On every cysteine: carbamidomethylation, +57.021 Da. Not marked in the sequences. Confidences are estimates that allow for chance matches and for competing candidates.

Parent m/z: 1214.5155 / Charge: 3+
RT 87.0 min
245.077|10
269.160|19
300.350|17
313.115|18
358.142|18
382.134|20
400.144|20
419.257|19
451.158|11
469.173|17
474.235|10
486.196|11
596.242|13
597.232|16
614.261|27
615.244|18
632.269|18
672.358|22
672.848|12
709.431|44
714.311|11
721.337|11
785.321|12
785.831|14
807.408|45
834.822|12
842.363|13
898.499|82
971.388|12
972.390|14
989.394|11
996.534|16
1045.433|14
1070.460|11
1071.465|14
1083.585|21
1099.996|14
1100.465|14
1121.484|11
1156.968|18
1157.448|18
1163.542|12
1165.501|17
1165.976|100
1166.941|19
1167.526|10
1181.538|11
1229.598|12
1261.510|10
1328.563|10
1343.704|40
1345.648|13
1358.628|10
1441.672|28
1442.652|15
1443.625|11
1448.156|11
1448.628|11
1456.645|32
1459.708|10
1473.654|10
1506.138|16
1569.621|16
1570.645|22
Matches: {"QGSGSSQPMEVQEGYGFGSGDDPYSSAEPHVS(ph)GVK(+4)": "60%", "something else": "40%"}
Neutral mass: 3640.525 Da
Peak identities: {"474.235": "y4", "807.408": "y7 +PHV", "1181.538": "y11", "1441.672": "y13 +PY", "721.337": "y13++", "632.269": "b7", "989.394": "b10 +PME", "709.431": "y7-H3PO4", "996.534": "y10-H3PO4", "1083.585": "y11-H3PO4", "1163.542": "y11-H2O", "1343.704": "y13-H3PO4", "672.358": "y13-H3PO4++", "1099.996": "y22-H3PO4++", "1448.628": "y27-NH3++", "1456.645": "y28-H3PO4++", "313.115": "b4-NH3", "400.144": "b5-NH3", "486.196": "b6-H2O", "614.261": "b7-H2O", "615.244": "b7-NH3", "842.363": "b9-H2O", "971.388": "b10-H2O", "972.390": "b10-NH3", "1070.460": "b11-H2O", "1328.563": "b13-NH3", "358.142": "int(PME)", "714.311": "int(PMEVQE)", "1071.465": "b11-H2O M+1"}

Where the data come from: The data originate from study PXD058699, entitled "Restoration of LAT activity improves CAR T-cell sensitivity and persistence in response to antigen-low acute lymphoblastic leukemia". Taxonomy: Homo sapiens. Recorded for this sample: strain: Jurkat (CD22BBz CAR clone) co-incubated with NALM6; material: cells; time: 15 min co-incubation; extract: phosphopeptides (TiO2 and Fe-NTA enrichment); fraction: high pH fraction 6. Digestion enzyme: trypsin. Recorded with HCD fragmentation (instrument: Q Exactive HF-X).